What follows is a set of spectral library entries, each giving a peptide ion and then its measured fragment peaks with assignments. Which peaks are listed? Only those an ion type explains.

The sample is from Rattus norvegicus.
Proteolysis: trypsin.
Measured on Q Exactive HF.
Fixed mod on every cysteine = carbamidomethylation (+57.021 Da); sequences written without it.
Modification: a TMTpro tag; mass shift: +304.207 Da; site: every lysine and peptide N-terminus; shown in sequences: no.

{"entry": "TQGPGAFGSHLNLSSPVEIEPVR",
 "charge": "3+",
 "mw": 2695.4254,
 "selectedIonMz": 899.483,
 "peak_list": {"110.07": [71.73, "Imm-H"], "120.08": [12.81, "Imm-F"], "175.12": [13.17, "y(1)"], "371.24": [24.39, "y(3)"], "534.32": [10.80, "b(2)"], "591.34": [13.82, "b(3)"], "613.37": [14.03, "y(5)"], "745.42": [24.69, "b(5)"], "816.45": [42.48, "b(6)"], "938.53": [54.93, "y(8)"], "963.52": [22.77, "b(7)"], "1020.54": [24.10, "b(8)"], "1025.56": [41.02, "y(9)"], "1079.58": [9.89, "a(9)"], "1089.57": [20.24, "b(9)-H2O"], "1107.58": [59.96, "b(9)"], "1112.60": [83.64, "y(10)"], "1216.64": [42.94, "a(10)"], "1225.68": [39.43, "y(11)"], "1226.62": [31.69, "b(10)-H2O"], "1244.63": [56.84, "b(10)"], "1322.70": [11.03, "y(12)-NH3"], "1329.72": [13.26, "a(11)"], "1339.72": [100.00, "y(12)"], "1357.72": [28.78, "b(11)"], "1443.77": [10.36, "a(12)"], "1452.81": [50.34, "y(13)"], "1471.76": [68.36, "b(12)"], "1584.84": [24.57, "b(13)"], "1589.87": [16.72, "y(14)"], "1653.86": [13.95, "b(14)-H2O"], "1733.92": [13.72, "y(16)"], "1740.90": [11.87, "b(15)-H2O"], "2696.43": [70.70, "precursor"]}}
Reliability: very strong, 99%

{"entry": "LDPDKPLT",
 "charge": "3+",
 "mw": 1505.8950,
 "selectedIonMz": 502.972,
 "peak_list": {"120.07": [3.94, "y(1)"], "183.15": [51.17, "internal-PL-CO"], "211.14": [30.76, "internal-PL"], "213.09": [6.69, "internal-DP"], "215.14": [8.12, "y(2)-H2O"], "233.15": [7.56, "y(2)"], "305.21": [38.89, "cleaved tag"], "312.19": [13.33, "y(3)-H2O"], "330.20": [24.62, "y(3)"], "418.30": [15.03, "b(1)"], "533.33": [67.77, "b(2)"], "645.39": [16.42, "internal-PDK"], "745.41": [37.11, "b(4)"], "760.42": [2.91, "internal-DPDK"], "1149.71": [24.79, "a(5)"], "1159.70": [3.79, "b(5)-H2O"], "1177.71": [100.00, "b(5)"]}}
Reliability: very strong, 99%

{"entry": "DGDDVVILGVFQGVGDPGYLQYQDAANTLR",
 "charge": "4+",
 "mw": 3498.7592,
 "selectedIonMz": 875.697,
 "peak_list": {"120.08": [12.45, "Imm-F"], "136.08": [17.43, "Imm-Y"], "175.12": [10.66, "y(1)"], "276.13": [8.39, "internal-FQ"], "318.14": [8.70, "internal-PGY"], "574.33": [6.95, "y(5)"], "645.37": [18.01, "y(6)"], "707.32": [24.59, "b(4)"], "760.40": [20.29, "y(7)"], "806.39": [59.06, "b(5)"], "888.45": [22.93, "y(8)"], "905.45": [100.00, "b(6)"], "1018.54": [51.50, "b(7)"], "1051.52": [36.43, "y(9)"], "1131.62": [19.28, "b(8)"], "1162.55": [7.71, "y(10)-NH3"], "1179.58": [24.23, "y(10)"], "1188.64": [22.87, "b(9)"], "1287.71": [10.19, "b(10)"], "1292.66": [19.47, "y(11)"], "1609.80": [38.00, "y(14)"]}}
Reliability: very strong, 99%

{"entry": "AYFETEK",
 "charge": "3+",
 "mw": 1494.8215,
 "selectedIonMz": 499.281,
 "peak_list": {"120.08": [78.37, "Imm-F"], "136.08": [18.30, "Imm-Y"], "305.21": [21.14, "cleaved tag"], "348.26": [10.18, "a(1)"], "376.25": [52.05, "b(1)"], "451.32": [87.21, "y(1)"], "511.32": [15.41, "a(2)"], "539.32": [100.00, "b(2)"], "562.35": [27.15, "y(2)-H2O"], "580.36": [14.67, "y(2)"], "658.39": [5.14, "a(3)"], "681.41": [8.44, "y(3)"], "686.38": [13.96, "b(3)"], "815.43": [4.93, "b(4)"]}}
Reliability: very strong, 99%

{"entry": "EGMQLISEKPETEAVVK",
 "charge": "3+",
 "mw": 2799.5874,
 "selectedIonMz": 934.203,
 "peak_list": {"305.21": [5.34, "cleaved tag"], "434.26": [5.56, "b(1)"], "451.32": [12.35, "y(1)"], "550.39": [10.17, "y(2)"], "622.32": [3.64, "b(3)"], "649.46": [4.78, "y(3)"], "720.49": [5.68, "y(4)"], "750.38": [9.42, "b(4)"], "863.46": [13.21, "b(5)"], "950.58": [4.35, "y(6)"], "976.54": [12.71, "b(6)"], "1063.58": [3.44, "b(7)"], "1176.68": [18.90, "y(8)"], "1192.62": [5.26, "b(8)"], "1596.93": [5.36, "a(9)"], "1624.92": [25.98, "b(9)"], "1825.06": [9.66, "y(11)"], "1851.02": [4.79, "b(11)"], "1938.14": [3.43, "y(12)"], "2081.11": [5.84, "b(13)"], "2152.15": [8.62, "b(14)"], "2251.21": [8.72, "b(15)"], "2350.27": [5.75, "b(16)"], "2800.59": [100.00, "precursor"]}}
Reliability: very strong, 99%